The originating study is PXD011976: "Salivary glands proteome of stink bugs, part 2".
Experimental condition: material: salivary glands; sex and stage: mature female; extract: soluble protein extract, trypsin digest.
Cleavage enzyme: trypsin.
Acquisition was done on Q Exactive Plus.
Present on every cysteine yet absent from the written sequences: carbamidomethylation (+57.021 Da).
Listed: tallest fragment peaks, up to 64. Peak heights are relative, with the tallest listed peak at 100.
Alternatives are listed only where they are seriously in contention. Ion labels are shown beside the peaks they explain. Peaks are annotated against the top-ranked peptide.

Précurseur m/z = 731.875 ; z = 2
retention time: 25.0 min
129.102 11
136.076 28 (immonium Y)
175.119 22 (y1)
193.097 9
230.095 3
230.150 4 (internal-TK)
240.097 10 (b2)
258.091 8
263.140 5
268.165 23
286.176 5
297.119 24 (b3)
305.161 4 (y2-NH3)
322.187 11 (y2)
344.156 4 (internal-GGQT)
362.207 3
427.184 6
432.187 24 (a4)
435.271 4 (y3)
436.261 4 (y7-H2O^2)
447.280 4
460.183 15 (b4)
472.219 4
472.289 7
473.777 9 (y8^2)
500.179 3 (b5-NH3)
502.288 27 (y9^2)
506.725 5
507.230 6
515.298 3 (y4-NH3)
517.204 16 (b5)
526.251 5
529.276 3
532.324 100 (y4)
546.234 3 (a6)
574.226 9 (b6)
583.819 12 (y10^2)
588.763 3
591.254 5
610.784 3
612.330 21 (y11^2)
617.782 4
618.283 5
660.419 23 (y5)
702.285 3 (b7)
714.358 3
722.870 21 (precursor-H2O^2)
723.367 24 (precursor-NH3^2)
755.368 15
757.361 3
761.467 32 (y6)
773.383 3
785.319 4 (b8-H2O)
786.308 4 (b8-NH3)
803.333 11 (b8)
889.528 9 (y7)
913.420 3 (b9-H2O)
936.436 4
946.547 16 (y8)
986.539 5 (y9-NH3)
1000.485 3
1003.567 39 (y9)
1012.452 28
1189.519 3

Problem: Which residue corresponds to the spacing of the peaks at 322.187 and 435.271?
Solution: That is a gap of 113.084, so it matches leucine or isoleucine (L/I) (residue mass 113.084).

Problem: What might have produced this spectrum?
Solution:
* [-17.0265]-QQGYGGQTKPIFR: 99%

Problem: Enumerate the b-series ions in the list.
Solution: b2, b3, b4, b5, b6, b7 and b8.

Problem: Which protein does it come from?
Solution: 60S ribosomal protein L44 (NEZAVI_LOCUS14938, A0A9P0HQI6), residues 68 to 80.

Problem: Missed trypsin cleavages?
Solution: None present.